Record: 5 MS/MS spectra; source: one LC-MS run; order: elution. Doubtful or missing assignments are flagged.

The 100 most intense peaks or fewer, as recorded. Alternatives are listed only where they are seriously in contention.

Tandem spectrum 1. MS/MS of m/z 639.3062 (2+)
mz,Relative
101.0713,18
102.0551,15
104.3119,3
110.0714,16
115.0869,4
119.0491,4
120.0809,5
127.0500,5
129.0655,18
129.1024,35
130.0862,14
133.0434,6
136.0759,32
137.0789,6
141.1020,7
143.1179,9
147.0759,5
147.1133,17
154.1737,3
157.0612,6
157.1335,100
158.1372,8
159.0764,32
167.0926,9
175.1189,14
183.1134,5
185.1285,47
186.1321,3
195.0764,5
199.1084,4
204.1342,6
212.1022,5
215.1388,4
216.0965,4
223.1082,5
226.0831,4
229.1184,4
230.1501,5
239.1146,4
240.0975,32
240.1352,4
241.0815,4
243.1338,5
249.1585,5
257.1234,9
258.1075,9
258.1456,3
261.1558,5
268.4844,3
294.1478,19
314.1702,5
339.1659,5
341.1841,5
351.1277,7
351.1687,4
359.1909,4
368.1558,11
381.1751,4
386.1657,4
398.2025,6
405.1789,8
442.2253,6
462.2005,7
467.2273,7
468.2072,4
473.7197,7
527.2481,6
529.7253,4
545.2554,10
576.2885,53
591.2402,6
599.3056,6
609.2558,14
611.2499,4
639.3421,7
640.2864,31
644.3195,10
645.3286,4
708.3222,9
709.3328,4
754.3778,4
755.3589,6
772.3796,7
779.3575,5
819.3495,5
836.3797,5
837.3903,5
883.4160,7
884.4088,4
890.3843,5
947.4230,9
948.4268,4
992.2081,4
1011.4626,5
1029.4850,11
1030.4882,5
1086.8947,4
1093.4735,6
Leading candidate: ALEQQVE[Carbamidomethyl]EM[Oxidation]K (low); else ALEQQVEE[Carbamidomethyl]M[Oxidation]K (very low)
These differ only in where the modification sits.
Annotation (top candidate): [(101.07, "imm. Q"), (102.06, "imm. E"), (129.10, "y1-H2O"), (130.09, "y1-NH3"), (147.11, "y1"), (157.13, "a2"), (158.14, "a2 isotope"), (185.13, "b2"), (186.13, "b2 isotope"), (230.15, "y2-CH4SO"), (294.15, "y2"), (314.17, "b3"), (359.19, "y3-CH4SO"), (368.16, "int EQQ-H2O"), (386.17, "int EQQ"), (405.18, "y3-H2O"), (442.23, "b4"), (473.72, "y7-H2O++"), (545.26, "y4-CH4SO"), (591.24, "y4-H2O"), (609.26, "y4"), (644.32, "y5-CH4SO"), (645.33, "y5-CH4SO isotope"), (708.32, "y5"), (772.38, "y6-CH4SO"), (819.35, "y6-NH3"), (836.38, "y6"), (837.39, "y6 isotope"), (1029.49, "y8-CH4SO"), (1030.49, "y8-CH4SO isotope"), (1093.47, "y8")]

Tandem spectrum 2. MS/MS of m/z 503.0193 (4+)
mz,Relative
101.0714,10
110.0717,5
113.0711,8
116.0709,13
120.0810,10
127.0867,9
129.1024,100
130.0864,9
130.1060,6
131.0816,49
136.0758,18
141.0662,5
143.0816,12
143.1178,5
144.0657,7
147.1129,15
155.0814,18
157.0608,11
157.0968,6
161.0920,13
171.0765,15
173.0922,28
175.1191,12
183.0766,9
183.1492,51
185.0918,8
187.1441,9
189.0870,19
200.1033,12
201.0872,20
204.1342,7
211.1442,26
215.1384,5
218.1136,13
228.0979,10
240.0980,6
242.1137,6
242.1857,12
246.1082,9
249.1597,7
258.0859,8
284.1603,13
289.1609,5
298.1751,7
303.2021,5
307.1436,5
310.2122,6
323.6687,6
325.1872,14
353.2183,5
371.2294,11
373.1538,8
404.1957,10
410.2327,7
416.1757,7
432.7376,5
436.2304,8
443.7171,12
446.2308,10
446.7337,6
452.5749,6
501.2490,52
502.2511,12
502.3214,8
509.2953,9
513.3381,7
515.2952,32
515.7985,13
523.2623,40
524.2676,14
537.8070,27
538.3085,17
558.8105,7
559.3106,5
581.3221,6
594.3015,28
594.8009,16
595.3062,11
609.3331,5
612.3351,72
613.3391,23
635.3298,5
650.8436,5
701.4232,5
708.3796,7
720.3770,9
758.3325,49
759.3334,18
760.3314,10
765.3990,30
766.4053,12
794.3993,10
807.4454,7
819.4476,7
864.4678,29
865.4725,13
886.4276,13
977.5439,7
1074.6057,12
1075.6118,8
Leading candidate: KLEPSGPISTIKPC[Carbamidomethyl]PPC[Carbamidomethyl]K (moderate)
Annotation: [(129.10, "y1-H2O"), (130.09, "y1-NH3"), (130.11, "y1-H2O isotope"), (147.11, "y1"), (242.11, "int PSG"), (242.19, "b2"), (298.18, "int PIS"), (307.14, "y2"), (353.22, "b3-H2O"), (371.23, "b3"), (404.20, "y3"), (443.72, "y7++"), (501.25, "y4"), (502.25, "y4 isotope"), (594.30, "y10++"), (594.80, "y10++ isotope"), (595.31, "y10++ 2nd isotope"), (612.34, "b6"), (613.34, "b6 isotope"), (650.84, "y11++"), (758.33, "y6"), (759.33, "y6 isotope"), (760.33, "y6 2nd isotope"), (886.43, "y7")]

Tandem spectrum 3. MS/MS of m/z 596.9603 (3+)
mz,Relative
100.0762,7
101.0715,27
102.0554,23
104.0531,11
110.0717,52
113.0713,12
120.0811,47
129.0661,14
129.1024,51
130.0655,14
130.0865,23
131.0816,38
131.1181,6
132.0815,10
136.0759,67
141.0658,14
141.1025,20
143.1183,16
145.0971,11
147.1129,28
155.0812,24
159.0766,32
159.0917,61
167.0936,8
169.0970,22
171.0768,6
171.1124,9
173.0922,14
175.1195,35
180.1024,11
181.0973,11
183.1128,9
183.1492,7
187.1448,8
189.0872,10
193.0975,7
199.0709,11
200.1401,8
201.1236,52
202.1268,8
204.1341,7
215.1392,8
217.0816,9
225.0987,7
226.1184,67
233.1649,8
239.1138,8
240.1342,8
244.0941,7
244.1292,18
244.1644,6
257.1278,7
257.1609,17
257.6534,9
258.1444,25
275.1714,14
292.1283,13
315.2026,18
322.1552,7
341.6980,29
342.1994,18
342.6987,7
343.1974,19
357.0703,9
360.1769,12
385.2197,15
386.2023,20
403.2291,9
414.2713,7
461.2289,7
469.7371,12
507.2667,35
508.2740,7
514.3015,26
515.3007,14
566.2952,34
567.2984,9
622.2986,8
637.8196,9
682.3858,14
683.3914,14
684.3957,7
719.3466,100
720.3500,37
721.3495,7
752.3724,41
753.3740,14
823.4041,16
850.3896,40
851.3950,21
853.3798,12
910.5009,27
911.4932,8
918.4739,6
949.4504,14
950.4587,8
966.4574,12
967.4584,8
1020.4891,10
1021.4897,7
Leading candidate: ASENIHSNLAWYQQK (moderate)
Annotation: [(101.07, "imm. Q"), (102.06, "imm. E"), (110.07, "imm. H"), (129.10, "y1-H2O"), (130.09, "y1-NH3"), (131.08, "a2"), (136.08, "imm. Y"), (141.07, "b2-H2O"), (147.11, "y1"), (159.08, "b2"), (159.09, "imm. W"), (257.16, "y2-H2O"), (258.14, "y2-NH3"), (275.17, "y2"), (385.22, "y3-H2O"), (386.20, "y3-NH3"), (403.23, "y3"), (566.30, "y4"), (567.30, "y4 isotope"), (637.82, "y10++"), (752.37, "y5"), (753.37, "y5 isotope"), (823.40, "y6"), (853.38, "b8"), (949.45, "b9-NH3"), (950.46, "b9-NH3 isotope"), (966.46, "b9"), (967.46, "b9 isotope")]

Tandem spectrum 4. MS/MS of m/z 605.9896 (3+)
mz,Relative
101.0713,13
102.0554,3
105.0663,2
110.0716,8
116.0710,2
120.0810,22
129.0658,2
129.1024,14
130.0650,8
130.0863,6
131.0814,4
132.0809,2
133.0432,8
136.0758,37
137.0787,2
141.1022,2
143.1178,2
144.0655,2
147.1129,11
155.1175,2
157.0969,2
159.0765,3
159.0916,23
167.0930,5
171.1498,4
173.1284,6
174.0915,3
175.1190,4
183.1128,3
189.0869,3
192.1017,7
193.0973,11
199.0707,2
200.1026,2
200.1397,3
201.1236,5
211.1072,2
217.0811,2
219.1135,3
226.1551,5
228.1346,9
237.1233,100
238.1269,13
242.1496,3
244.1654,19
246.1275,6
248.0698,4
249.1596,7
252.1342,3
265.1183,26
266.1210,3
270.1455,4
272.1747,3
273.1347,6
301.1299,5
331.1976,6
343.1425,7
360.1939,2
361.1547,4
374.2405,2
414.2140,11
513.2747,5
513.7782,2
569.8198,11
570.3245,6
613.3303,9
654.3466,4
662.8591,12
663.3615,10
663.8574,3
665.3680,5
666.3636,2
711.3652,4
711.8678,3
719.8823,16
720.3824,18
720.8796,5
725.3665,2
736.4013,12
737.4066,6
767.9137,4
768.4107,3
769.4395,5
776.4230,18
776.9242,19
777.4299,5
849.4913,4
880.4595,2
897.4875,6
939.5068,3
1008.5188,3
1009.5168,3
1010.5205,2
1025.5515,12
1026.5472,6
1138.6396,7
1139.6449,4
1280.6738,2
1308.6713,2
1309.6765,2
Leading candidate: TYLNWLQQRP[Oxidation]GQAPK (low)
Annotation: [(101.07, "imm. Q"), (129.10, "y1-H2O"), (130.09, "y1-NH3"), (136.08, "imm. Y"), (137.08, "imm. Y isotope"), (147.11, "y1"), (159.09, "imm. W"), (200.10, "int QA"), (200.14, "int LN-CO"), (226.16, "y2-H2O"), (228.13, "int LN"), (237.12, "a2"), (238.13, "a2 isotope"), (242.15, "int LQ"), (244.17, "y2"), (265.12, "b2"), (266.12, "b2 isotope"), (273.13, "int NW-CO"), (301.13, "int NW"), (360.19, "b3-H2O"), (414.21, "int LNW"), (513.27, "y9++"), (513.78, "y9++ isotope"), (569.82, "y10++"), (570.32, "y10++ isotope"), (613.33, "y6"), (654.35, "y11-NH3++"), (662.86, "y11++"), (663.36, "y11++ isotope"), (663.86, "y11++ 2nd isotope"), (711.37, "y12-NH3++"), (711.87, "y12-NH3++ isotope"), (719.88, "y12++"), (720.38, "y12++ isotope"), (720.88, "y12++ 2nd isotope"), (767.91, "y13-NH3++"), (768.41, "y13-NH3++ isotope"), (776.42, "y13++"), (776.92, "y13++ isotope"), (777.43, "y13++ 2nd isotope"), (880.46, "y8-NH3"), (897.49, "y8"), (1008.52, "y9-NH3"), (1009.52, "y9-NH3 isotope"), (1010.52, "y9-NH3 2nd isotope"), (1025.55, "y9"), (1026.55, "y9 isotope"), (1138.64, "y10"), (1139.64, "y10 isotope")]

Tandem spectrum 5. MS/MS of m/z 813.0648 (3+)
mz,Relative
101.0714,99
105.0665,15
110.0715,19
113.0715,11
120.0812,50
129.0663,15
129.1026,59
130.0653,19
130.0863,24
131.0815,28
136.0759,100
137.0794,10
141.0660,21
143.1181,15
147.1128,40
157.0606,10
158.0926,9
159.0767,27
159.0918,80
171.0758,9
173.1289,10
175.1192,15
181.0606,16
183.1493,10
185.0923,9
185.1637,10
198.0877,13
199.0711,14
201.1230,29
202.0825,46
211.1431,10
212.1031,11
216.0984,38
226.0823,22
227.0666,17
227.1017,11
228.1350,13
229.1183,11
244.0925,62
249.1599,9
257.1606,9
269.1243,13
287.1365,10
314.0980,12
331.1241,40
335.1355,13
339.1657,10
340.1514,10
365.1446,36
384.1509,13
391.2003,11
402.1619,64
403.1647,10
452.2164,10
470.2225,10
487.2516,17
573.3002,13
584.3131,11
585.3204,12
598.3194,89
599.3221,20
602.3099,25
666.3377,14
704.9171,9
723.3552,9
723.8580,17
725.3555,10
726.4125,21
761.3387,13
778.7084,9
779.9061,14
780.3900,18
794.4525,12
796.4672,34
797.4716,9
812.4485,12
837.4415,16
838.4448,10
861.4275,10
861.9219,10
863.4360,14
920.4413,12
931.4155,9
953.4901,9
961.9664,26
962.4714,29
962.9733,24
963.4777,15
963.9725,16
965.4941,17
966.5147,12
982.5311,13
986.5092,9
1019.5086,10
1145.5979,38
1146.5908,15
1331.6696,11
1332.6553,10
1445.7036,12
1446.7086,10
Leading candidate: ASQDISNYLNWYQQKPD[Dehydrated]GTVK (low); else ASQDISNYLNWYQQKPDGT[Dehydrated]VK (very low)
These differ only in where the modification sits.
Annotation (top candidate): [(101.07, "imm. Q"), (129.10, "y1-H2O"), (130.09, "y1-NH3"), (131.08, "a2"), (136.08, "imm. Y"), (137.08, "imm. Y isotope"), (141.07, "b2-H2O"), (147.11, "y1"), (159.08, "b2"), (159.09, "imm. W"), (269.12, "b3-H2O"), (287.14, "b3"), (331.12, "int SQD"), (365.14, "int SNY"), (384.15, "b4-H2O"), (391.20, "int NYL"), (402.16, "b4"), (403.16, "b4 isotope"), (452.22, "int PD[Dehydrated]GTV"), (573.30, "y10++"), (598.32, "y6"), (599.32, "y6 isotope"), (666.34, "y11++"), (723.36, "y12++"), (726.41, "y7"), (779.91, "y13++"), (837.44, "y8-NH3"), (838.44, "y8-NH3 isotope"), (861.43, "y14++"), (861.92, "y14++ isotope"), (920.44, "b15++"), (961.97, "y16++"), (962.47, "y16++ isotope"), (962.97, "y16++ 2nd isotope"), (963.48, "y16++ 3rd isotope"), (965.49, "y9-NH3"), (982.53, "y9"), (1145.60, "y10"), (1331.67, "y11"), (1445.70, "y12"), (1446.71, "y12 isotope")]

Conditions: Protease used: trypsin. Run on Q Exactive HF, fragmented with HCD.